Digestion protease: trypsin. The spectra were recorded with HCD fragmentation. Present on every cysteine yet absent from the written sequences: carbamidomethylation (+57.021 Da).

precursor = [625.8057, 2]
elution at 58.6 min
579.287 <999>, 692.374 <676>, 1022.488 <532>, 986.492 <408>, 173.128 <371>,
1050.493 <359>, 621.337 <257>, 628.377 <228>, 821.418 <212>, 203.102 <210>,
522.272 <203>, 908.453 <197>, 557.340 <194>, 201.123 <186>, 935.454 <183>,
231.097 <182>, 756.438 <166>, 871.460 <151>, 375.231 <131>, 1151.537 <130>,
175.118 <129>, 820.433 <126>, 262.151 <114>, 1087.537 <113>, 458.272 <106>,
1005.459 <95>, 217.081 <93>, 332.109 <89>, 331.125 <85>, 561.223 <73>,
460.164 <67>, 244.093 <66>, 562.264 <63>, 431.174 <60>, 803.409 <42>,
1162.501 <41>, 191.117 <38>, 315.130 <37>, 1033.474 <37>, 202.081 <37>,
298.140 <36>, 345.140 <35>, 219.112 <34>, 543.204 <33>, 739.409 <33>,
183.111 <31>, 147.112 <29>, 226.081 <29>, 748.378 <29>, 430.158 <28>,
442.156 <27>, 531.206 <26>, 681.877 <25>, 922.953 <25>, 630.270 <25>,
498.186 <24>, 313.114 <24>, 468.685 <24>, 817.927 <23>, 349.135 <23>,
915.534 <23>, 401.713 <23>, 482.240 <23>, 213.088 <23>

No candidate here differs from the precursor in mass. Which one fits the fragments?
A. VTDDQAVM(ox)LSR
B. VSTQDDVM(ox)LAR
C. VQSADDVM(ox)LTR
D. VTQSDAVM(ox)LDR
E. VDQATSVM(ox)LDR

The answer is A.

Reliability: firm, 99%
Annotated peaks: a2 at 173.128, y1 at 175.118, b2-H2O at 183.111, b2 at 201.123, y2 at 262.151, b3-H2O at 298.140, internal DQA at 315.130, internal TDD at 332.109, y3 at 375.231, y7-H2O++ at 401.713, internal DDQA at 430.158, b4 at 431.174, y4-CH4SO at 458.272, internal TDDQ at 460.164, y4 at 522.272, y5-CH4SO at 557.340, y5 at 621.337, y6-CH4SO at 628.377, b6 at 630.270, y6 at 692.374, y7-CH4SO at 756.438, y7-NH3 at 803.409, y7 at 820.433, y8-CH4SO at 871.460, y8 at 935.454, y9-CH4SO at 986.492, y9 at 1050.493, y10-CH4SO at 1087.537, y10 at 1151.537